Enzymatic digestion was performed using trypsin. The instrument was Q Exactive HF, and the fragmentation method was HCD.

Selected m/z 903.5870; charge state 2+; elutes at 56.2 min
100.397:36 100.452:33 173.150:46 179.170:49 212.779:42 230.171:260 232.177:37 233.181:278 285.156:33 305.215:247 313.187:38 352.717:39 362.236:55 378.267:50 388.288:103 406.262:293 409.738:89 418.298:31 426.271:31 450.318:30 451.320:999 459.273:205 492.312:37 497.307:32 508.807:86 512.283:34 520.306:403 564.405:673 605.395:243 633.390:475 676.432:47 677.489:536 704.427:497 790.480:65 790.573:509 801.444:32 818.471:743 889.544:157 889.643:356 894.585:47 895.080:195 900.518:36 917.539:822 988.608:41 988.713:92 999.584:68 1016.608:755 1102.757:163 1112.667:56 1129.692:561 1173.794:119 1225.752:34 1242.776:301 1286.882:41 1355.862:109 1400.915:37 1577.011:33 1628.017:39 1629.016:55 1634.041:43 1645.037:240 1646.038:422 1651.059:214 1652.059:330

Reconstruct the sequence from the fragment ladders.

Precursor m/z = 903.5870, charge = 2+, neutral mass = 1805.159 Da.

From the C-terminus, the y series, with water plus one proton (19.018) as its origin:
y1 451.320: +432.302 = K(+304.21)
y2 564.405: +113.085 = L/I
y3 677.489: +113.084 = L/I
y4 790.573: +113.084 = L/I
y5 889.643: +99.070 = V
y6 988.713: +99.070 = V
y7 1102.757: +114.044 = N
y8 1173.794: +71.037 = A
y9 1286.882: +113.088 = L/I
y10 1400.915: +114.033 = N
Between the last y ion and the whole peptide (MH+): 405.25 = T with the terminal +304.21

b ladder, starting at 1.007 for a proton, read from the N-terminus:
b1 406.262: +405.255 = T with the terminal +304.21
b2 520.306: +114.044 = N
b3 633.390: +113.084 = L/I
b4 704.427: +71.037 = A
b5 818.471: +114.044 = N
b6 917.539: +99.068 = V
b7 1016.608: +99.069 = V
b8 1129.692: +113.084 = L/I
b9 1242.776: +113.084 = L/I
b10 1355.862: +113.086 = L/I
Remainder from the last b ion to MH+ minus water: 432.29 = K(+304.21)

This spectrum was matched to (+304.21)-TNLANVVLLLK(+304.21), which has a computed mass of 1805.164 Da. Telling L from I takes more than these masses.

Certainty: 99%
Explained peaks: 451.320 y1, 564.405 y2, 677.489 y3, 790.573 y4, 889.643 y5, 988.713 y6, 1102.757 y7, 1173.794 y8, 1286.882 y9, 1400.915 y10, 406.262 b1, 520.306 b2, 633.390 b3, 704.427 b4, 818.471 b5, 917.539 b6, 1016.608 b7, 1129.692 b8, 1242.776 b9, 1355.862 b10, 801.444 b5-NH3, 900.518 b6-NH3, 999.584 b7-NH3, 1112.667 b8-NH3, 1225.752 b9-NH3, 378.267 a1, 492.312 a2, 605.395 a3, 676.432 a4, 790.480 a5, 889.544 a6, 988.608 a7, 894.585 precursor-H2O 2+, 895.080 precursor-NH3 2+, 285.156 int(ANV), 313.187 int(NVV), 426.271 int(NVVL), 305.215 intact tag